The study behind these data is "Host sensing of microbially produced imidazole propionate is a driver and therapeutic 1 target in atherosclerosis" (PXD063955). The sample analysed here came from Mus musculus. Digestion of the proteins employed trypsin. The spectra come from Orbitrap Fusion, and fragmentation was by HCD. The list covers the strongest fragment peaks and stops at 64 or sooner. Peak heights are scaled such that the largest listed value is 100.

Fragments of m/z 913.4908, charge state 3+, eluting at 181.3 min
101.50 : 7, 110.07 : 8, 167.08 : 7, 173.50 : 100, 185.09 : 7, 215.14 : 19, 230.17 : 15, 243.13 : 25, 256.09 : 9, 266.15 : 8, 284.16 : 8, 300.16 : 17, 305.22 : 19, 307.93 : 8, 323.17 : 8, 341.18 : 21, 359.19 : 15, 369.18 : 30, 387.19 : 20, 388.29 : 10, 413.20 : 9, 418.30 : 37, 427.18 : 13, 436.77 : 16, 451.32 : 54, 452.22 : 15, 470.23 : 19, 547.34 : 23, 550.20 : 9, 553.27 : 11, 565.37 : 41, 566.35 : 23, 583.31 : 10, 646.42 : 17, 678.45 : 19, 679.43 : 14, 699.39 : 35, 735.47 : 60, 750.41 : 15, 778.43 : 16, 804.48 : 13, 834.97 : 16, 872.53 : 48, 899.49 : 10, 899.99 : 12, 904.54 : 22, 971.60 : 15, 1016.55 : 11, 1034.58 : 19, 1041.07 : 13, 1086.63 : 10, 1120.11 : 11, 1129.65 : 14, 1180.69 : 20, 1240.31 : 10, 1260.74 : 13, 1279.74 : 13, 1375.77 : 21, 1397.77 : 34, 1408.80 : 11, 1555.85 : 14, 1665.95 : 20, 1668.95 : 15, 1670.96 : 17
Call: IEGSITGPSVEIGTPDVDVHGLGGK(+304.21) (99%)
Modified residues: a TMTpro tag on K25; Elemental formula: C113[13C]7H197N29[15N]2O41; Calculated mass: 2737.4459 Da; Precursor error: +1.7 ppm; Explained intensity: 54%; Cleavages seen: 16 of 24; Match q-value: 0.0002; Residues the ladder does not order: I1-E2, T6-G7, P8-V10, G13-T14, P15-V17
Matched peaks: 110.07 is immonium H | 167.08 is internal-PS-H2O | 185.09 is internal-PS | 215.14 is a2 | 243.13 is b2 | 266.15 is internal-PSV-H2O | 284.16 is internal-PSV | 300.16 is b3 | 305.22 is cleaved tag | 341.18 is internal-GPSV | 359.19 is a4 | 369.18 is b4-H2O | 387.19 is b4 | 413.20 is internal-PSVE | 427.18 is internal-PDVD | 436.77 is y6 2+ | 451.32 is y1 | 565.37 is y3 | 583.31 is b6-H2O | 678.45 is y4 | 699.39 is y11 2+ | 735.47 is y5 | 778.43 is y13 2+ | 834.97 is y14 2+ | 872.53 is y6 | 899.49 is y15 2+ | 899.99 is y15 2+ iso1 | 971.60 is y7 | 1041.07 is y18 2+ | 1086.63 is y8 | 1120.11 is y20 2+ | 1397.77 is y11 | 1555.85 is y13